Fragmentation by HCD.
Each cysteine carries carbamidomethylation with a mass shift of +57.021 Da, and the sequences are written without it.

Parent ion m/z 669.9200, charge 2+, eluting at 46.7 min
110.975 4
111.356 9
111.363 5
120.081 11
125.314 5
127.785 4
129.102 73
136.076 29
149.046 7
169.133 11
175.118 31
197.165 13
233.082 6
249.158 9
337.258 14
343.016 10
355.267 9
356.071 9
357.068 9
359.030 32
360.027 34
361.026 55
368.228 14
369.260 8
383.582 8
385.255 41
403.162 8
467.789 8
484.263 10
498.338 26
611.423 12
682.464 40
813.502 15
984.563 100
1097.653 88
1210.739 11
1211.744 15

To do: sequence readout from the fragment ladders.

Precursor: m/z 669.9200; charge: 2+; neutral mass: 1337.825 Da.

Reading from the C-terminal end, the y series starts at water plus a proton (19.018):
y1 175.118: +156.100 = R
y3 385.255: +210.137 = possibly L/I + P (order not shown)
y4 498.338: +113.083 = L/I
y5 611.423: +113.085 = L/I
y6 682.464: +71.041 = A
y7 813.502: +131.038 = M
y9 984.563: +171.061 = possibly G + N (order not shown)
y10 1097.653: +113.090 = L/I
y11 1210.739: +113.086 = L/I
Final y -> MH+: 128.09 = K

These steps get as far as KLL[171.061]MALL[210.137]R, leaving the gaps open. L stands for leucine or isoleucine, which have the same mass.

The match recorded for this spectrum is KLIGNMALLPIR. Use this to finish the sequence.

171.061 Da is GN, whose residues add up to 171.064.
210.137 Da is PI, whose residues add up to 210.137.
Peptide mass: 1337.822 Da (calculated).

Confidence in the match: almost certain
Fragment ions: 175.118 y1, 385.255 y3, 498.338 y4, 611.423 y5, 682.464 y6, 813.502 y7, 984.563 y9, 1097.653 y10, 1210.739 y11, 355.267 b3, 368.228 y3-17, 337.258 b3-18, 1211.744 y11 isotope